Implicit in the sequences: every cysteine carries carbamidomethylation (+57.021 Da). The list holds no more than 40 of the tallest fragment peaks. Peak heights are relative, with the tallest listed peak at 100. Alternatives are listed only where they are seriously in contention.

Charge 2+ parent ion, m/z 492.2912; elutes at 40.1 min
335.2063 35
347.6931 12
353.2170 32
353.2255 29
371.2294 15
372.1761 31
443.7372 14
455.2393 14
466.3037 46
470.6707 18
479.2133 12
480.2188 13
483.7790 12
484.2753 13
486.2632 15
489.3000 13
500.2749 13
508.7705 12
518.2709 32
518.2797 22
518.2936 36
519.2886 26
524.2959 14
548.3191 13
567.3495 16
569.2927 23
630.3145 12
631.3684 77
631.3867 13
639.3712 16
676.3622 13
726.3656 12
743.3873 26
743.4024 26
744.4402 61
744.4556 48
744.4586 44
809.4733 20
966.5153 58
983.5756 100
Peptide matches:
- (pyro)-QKLLELEK (probable, 90%)
Mods: cyclisation to pyroglutamate on the N-terminus
Calculated monoisotopic mass: 982.5699 Da
Explained intensity: 41%
Backbone bonds with an ion: 3 of 7
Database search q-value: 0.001
Measured neutral mass: 982.568 Da
Residues the ladder does not order: Q1-K2, E5-K8
Peak labels:
518.2797,y4
631.3684,y5
744.4556,y6
353.2170,b3
466.3037,b4
371.2294,y3-H2O
500.2749,y4-H2O
335.2063,b3-H2O
483.7790,precursor-NH3^2+
983.5756,precursor
372.1761,internal-ELE

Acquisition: Organism(s): Chryseobacterium nematophagum. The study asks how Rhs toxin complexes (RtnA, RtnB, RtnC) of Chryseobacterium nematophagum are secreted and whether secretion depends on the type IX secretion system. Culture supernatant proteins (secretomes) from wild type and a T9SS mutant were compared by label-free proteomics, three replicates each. Sample conditions: material: culture supernatant (secreted proteins); time: overnight culture; extract: TCA precipitation. The protease here was trypsin. Acquisition was done on timsTOF HT.